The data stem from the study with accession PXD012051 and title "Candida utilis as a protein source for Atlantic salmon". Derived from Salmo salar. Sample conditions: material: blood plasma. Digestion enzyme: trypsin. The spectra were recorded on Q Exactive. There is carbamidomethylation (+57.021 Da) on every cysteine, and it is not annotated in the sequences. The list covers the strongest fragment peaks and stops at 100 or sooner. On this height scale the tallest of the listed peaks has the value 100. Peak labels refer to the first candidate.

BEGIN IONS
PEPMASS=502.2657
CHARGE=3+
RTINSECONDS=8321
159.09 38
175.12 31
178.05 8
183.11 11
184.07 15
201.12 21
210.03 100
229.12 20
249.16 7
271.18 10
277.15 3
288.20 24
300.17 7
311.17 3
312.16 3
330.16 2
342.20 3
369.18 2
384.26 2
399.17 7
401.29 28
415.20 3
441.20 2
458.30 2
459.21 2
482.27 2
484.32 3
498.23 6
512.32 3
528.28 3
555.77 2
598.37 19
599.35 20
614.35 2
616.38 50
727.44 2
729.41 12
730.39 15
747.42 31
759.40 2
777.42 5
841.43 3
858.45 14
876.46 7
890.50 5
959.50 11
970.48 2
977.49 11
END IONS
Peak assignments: y1 = 175.12 | y2 = 288.20 | y3 = 401.29 | y5 = 616.38 | y6 = 747.42 | y7 = 876.46 | b2 = 229.12 | b3 = 342.20 | b4 = 528.28 | y2-NH3 = 271.18 | y3-NH3 = 384.26 | y4-H2O = 484.32 | y5-H2O = 598.37 | y5-NH3 = 599.35 | y6-H2O = 729.41 | y6-NH3 = 730.39 | y7-H2O = 858.45 | y8-H2O = 959.50 | a2 = 201.12 | int IW = 300.17 | int DIW = 415.20 | imm W = 159.09
Proposed sequence: LDIWTEMNTLLR
ID confidence: firm
Explained intensity: 64%
Cleavages seen: 9 of 11
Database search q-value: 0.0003
Species: Salmo salar